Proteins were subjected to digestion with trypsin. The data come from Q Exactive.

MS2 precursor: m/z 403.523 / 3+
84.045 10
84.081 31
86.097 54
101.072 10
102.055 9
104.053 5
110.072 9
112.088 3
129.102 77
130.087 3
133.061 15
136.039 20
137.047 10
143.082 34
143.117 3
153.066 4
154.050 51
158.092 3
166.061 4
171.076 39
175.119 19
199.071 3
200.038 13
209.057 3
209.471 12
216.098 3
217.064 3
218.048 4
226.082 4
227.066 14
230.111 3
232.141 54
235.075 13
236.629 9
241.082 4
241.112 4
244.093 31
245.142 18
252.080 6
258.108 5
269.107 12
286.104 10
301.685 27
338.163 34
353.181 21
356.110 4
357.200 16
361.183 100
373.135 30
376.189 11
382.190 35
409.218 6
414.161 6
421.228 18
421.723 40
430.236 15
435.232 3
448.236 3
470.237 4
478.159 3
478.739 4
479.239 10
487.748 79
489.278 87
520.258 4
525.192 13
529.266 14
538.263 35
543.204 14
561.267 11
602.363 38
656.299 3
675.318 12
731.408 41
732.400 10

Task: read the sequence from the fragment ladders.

Precursor at m/z 403.523 and 3+, hence neutral mass 1207.547 Da.

y series, read from the C-terminus, beginning at water plus a proton (19.018):
y1 175.119: +156.101 = R
y2 232.141: +57.022 = G
y3 361.183: +129.042 = E
y4 489.278: +128.095 = K
y5 602.363: +113.085 = L/I
y6 731.408: +129.045 = E
From the final y ion to the full peptide (MH+): 477.15 = a gap that this step does not resolve

b series, reading in from the N-terminus, initial value a proton (1.007):
b2 235.075: +234.068 = a gap that fits M(+15.99) + S (order open)
b4 478.159: +243.084 = a gap that fits D + Q, or E + N, or G + W (order open)

What the steps support is (234.068 Da)(243.084 Da)ELKEGR; they leave the rest open. L is written for L/I.

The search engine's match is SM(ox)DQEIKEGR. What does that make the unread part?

234.068 = SM(ox) (calculated 234.067)
243.084 = DQ (calculated 243.086)
Total: 1207.550 Da calculated, 1207.547 Da from the precursor.

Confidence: firm, 99%
Peak labels:
- 361.183: y(3)
- 489.278: y(4)
- 487.748: y(8)^2
- 232.141: y(2)
- 86.097: immonium L/I
- 731.408: y(6)
- 421.723: y(7)-NH3^2
- 171.076: b(2)-CH4SO
- 602.363: y(5)
- 382.190: precursor-CH4SO^3
- 244.093: internal-DQ
- 84.081: immonium K-NH3
- 373.135: internal-DQE
- 301.685: y(5)^2
- 175.119: y(1)
- 421.228: y(7)-H2O^2
- 245.142: y(4)^2
- 357.200: y(6)-H2O^2
- 430.236: y(7)^2
- 543.204: b(5)-CH4SO
- 529.266: y(9)-CH4SO^2
- 235.075: b(2)
- 561.267: y(9)^2
- 286.104: b(3)-CH4SO
- 84.045: immonium E-H2O
- 101.072: immonium Q
- 479.239: y(8)-NH3^2
- 102.055: immonium E
- 236.629: y(4)-NH3^2
- 414.161: b(4)-CH4SO
- 258.108: internal-QE
- 104.053: immonium M
- 478.739: y(8)-H2O^2
- 478.159: b(4)
- 112.088: immonium R-NH3
- 217.064: b(2)-H2O
- 216.098: internal-DQ-CO
- 158.092: y(1)-NH3